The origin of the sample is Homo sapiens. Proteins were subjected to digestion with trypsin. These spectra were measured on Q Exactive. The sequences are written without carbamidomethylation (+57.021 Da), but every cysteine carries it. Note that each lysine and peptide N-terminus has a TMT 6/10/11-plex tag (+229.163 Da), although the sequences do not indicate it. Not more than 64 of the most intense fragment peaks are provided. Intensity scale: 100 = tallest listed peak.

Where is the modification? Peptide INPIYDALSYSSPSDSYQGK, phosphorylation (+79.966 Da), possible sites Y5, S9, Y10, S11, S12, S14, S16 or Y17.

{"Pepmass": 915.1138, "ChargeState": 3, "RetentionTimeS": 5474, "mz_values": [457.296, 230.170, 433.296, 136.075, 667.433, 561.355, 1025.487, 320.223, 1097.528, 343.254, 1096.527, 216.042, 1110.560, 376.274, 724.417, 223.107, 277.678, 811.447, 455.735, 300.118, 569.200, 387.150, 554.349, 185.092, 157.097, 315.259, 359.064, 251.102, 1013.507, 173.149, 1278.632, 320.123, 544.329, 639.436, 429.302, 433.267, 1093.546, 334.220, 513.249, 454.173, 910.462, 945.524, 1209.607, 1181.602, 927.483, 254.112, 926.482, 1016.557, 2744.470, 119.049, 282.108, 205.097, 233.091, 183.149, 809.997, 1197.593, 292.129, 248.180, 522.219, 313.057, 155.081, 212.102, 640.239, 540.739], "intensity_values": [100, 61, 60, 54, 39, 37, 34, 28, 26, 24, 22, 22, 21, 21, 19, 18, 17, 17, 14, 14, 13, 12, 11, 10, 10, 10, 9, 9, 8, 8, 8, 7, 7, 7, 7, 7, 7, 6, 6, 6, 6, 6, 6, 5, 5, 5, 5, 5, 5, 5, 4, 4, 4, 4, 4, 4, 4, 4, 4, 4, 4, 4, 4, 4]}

The site that agrees with b5 at 910.462, b6 at 1025.487 and b7 at 1096.527 is Y5 and not S9. Evidence: b5 at 910.462, b6 at 1025.487 and b7 at 1096.527. Fits Y5. Does not fit Y10. A fit to b5 at 910.462, b6 at 1025.487 and b7 at 1096.527 is obtained with Y5 and not with S11. Y5 is the modified position, so the peptide reads INPIY[+79.9663]DALSYSSPSDSYQGK.

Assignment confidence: 0.99
Fragment annotation:
  136.08 imm(Y)
  157.10 internal SP-CO
  185.09 internal SP
  212.10 internal NP
  216.04 imm(Y(ph))
  223.11 internal SY-CO
  230.17 cleaved tag
  233.09 internal SY-H2O
  251.10 internal SY
  282.11 internal PSD-H2O
  292.13 internal YQ
  300.12 internal PSD
  315.26 a1
  343.25 b1
  359.06 internal Y[+79.9663]D
  376.27 y1
  387.15 internal SPSD
  429.30 a2
  433.30 y2
  454.17 internal PIY[+79.9663]
  457.30 b2
  544.33 y3-NH3
  554.35 b3
  561.36 y3
  569.20 internal PIY[+79.9663]D
  639.44 a4
  640.24 internal PIY[+79.9663]DA
  667.43 b4
  724.42 y4
  811.45 y5
  910.46 b5
  926.48 y6
  927.48 y6 isotope
  1013.51 y7
  1025.49 b6
  1096.53 b7
  1097.53 b7 isotope
  1110.56 y8
  1197.59 y9
  1209.61 b8
  1278.63 b9-H2O